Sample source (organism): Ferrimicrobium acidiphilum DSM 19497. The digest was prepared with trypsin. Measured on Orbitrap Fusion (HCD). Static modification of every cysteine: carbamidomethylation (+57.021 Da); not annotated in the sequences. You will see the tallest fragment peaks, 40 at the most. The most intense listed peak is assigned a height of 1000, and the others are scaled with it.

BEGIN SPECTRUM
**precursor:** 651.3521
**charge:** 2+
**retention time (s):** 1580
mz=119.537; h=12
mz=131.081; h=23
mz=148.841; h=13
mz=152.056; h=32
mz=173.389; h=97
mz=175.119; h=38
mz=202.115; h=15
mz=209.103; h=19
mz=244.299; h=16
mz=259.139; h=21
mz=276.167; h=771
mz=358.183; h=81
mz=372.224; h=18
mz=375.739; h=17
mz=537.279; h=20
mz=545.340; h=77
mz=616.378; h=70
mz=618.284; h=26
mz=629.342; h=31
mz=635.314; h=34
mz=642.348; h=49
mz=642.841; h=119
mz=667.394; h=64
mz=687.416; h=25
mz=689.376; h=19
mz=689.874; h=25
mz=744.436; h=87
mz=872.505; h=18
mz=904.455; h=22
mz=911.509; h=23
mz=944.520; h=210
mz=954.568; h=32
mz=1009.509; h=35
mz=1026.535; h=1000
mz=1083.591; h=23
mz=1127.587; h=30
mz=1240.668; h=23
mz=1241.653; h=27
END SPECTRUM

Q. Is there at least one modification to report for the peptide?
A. No, none to report.

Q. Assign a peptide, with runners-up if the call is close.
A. NSRPVLPFDTR
Confidence: confident

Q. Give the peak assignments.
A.
mz,ion
175.119,y1
259.139,y2-17
276.167,y2
358.183,b3
537.279,b5-17
618.284,y5-17
635.314,y5
642.348,precursor-18^2+
642.841,precursor-17^2+
667.394,b6
911.509,b8
944.520,y8
1009.509,b9-17
1026.535,b9
1083.591,y9-17
1127.587,b10